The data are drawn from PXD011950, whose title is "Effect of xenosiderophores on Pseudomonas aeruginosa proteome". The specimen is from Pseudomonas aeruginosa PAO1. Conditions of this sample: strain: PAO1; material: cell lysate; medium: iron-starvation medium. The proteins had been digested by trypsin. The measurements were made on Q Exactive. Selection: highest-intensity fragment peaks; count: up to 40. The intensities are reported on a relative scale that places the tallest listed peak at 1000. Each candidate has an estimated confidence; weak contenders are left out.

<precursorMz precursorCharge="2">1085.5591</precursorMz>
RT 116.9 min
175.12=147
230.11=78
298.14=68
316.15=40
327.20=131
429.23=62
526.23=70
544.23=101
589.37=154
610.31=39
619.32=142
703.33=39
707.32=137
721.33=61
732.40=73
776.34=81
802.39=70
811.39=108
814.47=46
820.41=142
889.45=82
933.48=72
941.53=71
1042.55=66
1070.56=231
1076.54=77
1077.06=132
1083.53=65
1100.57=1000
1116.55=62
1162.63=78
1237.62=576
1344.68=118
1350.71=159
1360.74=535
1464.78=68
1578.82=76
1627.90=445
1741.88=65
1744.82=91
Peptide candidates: {"VSELYDLIHPNANDTLTVR": "confident, 99%"}
Modified residues: none
Chemical formula: C95H152N26O32
Precursor mass error: -1.4 ppm
Bonds covered: 9 of 18
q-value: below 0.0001
Protein match: Probable antioxidant protein (PA3450, Q9HYF6)
Protein positions: 104-122
Protein's organism: Pseudomonas aeruginosa
Ion assignments:
175.12 y1
298.14 b3-H2O
316.15 b3
429.23 b4
589.37 y5
610.31 y11-H2O++
619.32 y11++
707.32 b6
732.40 y13++
802.39 b7-H2O
820.41 b7
889.45 b16-H2O++
933.48 b8
1042.55 a9
1070.56 b9
1076.54 precursor-H2O++
1077.06 precursor-NH3++
1083.53 y10-NH3
1100.57 y10
1237.62 y11
1350.71 y12
1578.82 y14
1741.88 y15
Likely also present: TQGQEPGLPTPVIITVYSDR, charge 2, m/z 1086.07; its peaks: b2 230.11, b5 544.23, b8 811.39, y12 1360.74, y15 1627.90